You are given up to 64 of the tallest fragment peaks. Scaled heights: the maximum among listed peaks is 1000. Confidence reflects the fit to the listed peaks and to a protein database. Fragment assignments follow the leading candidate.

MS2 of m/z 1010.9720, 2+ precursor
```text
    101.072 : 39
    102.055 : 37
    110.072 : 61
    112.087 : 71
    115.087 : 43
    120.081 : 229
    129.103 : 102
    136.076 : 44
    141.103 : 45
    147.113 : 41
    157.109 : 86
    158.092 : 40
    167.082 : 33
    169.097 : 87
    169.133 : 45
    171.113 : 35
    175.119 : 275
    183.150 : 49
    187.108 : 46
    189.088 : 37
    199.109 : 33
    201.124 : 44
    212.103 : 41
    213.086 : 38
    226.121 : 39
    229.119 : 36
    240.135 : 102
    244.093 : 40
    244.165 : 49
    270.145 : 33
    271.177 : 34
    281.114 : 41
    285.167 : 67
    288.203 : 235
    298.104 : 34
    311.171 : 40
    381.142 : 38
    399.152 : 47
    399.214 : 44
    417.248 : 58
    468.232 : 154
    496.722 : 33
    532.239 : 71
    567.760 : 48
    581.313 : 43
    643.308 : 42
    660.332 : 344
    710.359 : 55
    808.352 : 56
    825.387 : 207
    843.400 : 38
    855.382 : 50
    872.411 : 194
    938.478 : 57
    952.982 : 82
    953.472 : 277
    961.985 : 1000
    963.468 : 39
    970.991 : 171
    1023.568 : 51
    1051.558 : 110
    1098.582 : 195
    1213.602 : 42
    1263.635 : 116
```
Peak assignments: [(175.119, "y(1)"), (288.203, "y(2)"), (417.248, "y(3)"), (660.332, "y(5)"), (872.411, "y(7)"), (1098.582, "y(9)"), (1213.602, "y(10)"), (285.167, "b(2)"), (399.214, "b(3)"), (157.109, "y(1)-H2O"), (158.092, "y(1)-NH3"), (271.177, "y(2)-NH3"), (643.308, "y(5)-NH3"), (855.382, "y(7)-NH3"), (468.232, "b(4)-H3PO4"), (581.313, "b(5)-H3PO4"), (710.359, "b(6)-H3PO4"), (825.387, "b(7)-H3PO4"), (938.478, "b(8)-H3PO4"), (1051.558, "b(9)-H3PO4"), (1263.635, "b(11)-H3PO4"), (961.985, "precursor-H3PO4²⁺"), (201.124, "internal-DL-CO"), (213.086, "internal-PD"), (229.119, "internal-DL"), (244.093, "internal-NE"), (101.072, "Q immonium"), (102.055, "E immonium"), (112.087, "R-NH3 immonium")]
Ranked matches: {"RQNS[+79.9663]IEDLIPDNEELR": "99%"}
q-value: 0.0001
Protein match: DUF887 domain-containing protein (NCU02977, F5HFU8)
Organism: Neurospora crassa
Measured neutral mass: 2019.929 Da
Residues whose order the peaks leave open: R1-Q2, S4-E6, P10-D11, N12-E13

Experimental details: The analysed material came from Neurospora crassa. Enzyme used for proteolysis: trypsin. Instrument used: Q Exactive.